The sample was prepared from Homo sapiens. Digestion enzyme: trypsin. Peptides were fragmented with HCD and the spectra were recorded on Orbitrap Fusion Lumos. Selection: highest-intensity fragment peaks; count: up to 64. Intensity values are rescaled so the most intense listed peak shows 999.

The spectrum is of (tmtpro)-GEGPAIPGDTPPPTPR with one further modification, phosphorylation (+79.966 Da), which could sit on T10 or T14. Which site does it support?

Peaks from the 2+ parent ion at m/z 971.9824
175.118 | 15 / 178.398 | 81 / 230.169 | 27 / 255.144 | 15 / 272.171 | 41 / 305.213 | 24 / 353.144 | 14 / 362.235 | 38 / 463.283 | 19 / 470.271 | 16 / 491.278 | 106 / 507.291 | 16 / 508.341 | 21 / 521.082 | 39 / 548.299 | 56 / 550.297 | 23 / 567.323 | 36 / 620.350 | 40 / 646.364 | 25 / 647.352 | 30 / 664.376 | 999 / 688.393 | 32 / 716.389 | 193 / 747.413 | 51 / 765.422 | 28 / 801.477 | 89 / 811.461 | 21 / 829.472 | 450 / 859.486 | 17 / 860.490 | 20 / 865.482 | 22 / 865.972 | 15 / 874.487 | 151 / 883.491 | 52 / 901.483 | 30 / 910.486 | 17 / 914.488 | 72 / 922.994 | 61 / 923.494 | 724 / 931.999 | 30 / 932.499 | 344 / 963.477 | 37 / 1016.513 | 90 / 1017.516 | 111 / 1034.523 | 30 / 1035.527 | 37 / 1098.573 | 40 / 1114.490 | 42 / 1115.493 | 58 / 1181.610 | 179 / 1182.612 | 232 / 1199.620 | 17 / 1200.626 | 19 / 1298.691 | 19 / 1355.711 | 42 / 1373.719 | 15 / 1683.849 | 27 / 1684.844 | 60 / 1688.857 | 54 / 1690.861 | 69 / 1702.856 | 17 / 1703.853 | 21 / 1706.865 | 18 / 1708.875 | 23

The modification is located at T10, i.e. (tmtpro)-GEGPAIPGDT(ph)PPPTPR. Placement on T10 fits y(4)+ at 470.271, y(5)+ at 567.323 and y(6)+ at 664.376; placement on T14 does not.

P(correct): 99%
Interpreted peaks: y(6)+ at 664.376, b(6)+ at 829.472, b(10)-H3PO4+ M+1 at 1182.612, b(5)+ at 716.389, b(10)-H3PO4+ at 1181.610, y(10)-H3PO4+ M+1 at 1017.516, b(2)+ at 491.278, y(10)-H3PO4+ at 1016.513, a(6)+ at 801.477, precursor-H3PO4++ at 922.994, y(10)+ M+1 at 1115.493, b(3)+ at 548.299, y(7)-H3PO4+ at 747.413, y(10)+ at 1114.490, y(2)+ at 272.171, b(9)+ at 1098.573, b(1)+ at 362.235, y(5)+ at 567.323, a(5)+ at 688.393, y(6)-NH3+ at 647.352, y(6)-H2O+ at 646.364, intact tag at 305.213, y(5)-NH3+ at 550.297, b(6)-H2O+ at 811.461, y(12)-H3PO4+ at 1200.626, a(2)+ at 463.283, y(4)+ at 470.271, y(2)-NH3+ at 255.144, y(1)+ at 175.118